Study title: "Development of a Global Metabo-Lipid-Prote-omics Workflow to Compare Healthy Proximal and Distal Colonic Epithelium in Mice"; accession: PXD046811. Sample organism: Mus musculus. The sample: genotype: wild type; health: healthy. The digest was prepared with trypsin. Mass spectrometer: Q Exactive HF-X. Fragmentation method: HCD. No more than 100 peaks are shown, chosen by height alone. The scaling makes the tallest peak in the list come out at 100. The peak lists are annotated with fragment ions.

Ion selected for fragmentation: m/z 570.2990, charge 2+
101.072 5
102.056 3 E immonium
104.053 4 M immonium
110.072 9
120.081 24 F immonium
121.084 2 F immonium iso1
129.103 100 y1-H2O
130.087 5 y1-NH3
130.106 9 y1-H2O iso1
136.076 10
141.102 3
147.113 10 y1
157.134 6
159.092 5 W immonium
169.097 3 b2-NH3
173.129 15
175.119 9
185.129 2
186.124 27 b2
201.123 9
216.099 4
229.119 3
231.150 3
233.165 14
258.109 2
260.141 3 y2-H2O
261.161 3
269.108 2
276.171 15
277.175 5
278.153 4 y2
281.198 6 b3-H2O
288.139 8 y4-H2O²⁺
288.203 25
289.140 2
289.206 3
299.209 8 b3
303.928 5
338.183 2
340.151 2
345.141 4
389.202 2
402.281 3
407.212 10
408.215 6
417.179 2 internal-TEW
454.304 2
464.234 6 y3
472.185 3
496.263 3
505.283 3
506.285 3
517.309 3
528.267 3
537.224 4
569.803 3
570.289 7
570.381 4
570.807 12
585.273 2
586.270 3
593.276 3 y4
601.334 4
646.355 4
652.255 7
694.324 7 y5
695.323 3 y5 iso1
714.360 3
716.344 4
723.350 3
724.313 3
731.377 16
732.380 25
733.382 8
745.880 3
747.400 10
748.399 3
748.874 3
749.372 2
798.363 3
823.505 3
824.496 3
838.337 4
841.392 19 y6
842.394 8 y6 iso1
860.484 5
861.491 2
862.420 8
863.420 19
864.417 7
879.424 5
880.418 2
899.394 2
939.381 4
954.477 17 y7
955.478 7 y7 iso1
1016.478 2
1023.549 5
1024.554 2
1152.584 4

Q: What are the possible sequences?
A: GKIFTEWMK [very high, 99%]
Probably mixed in: FKMPEMNIK [z=2] - b2 276.171, b3 407.212, y4 505.283, y6 731.377, y7 862.420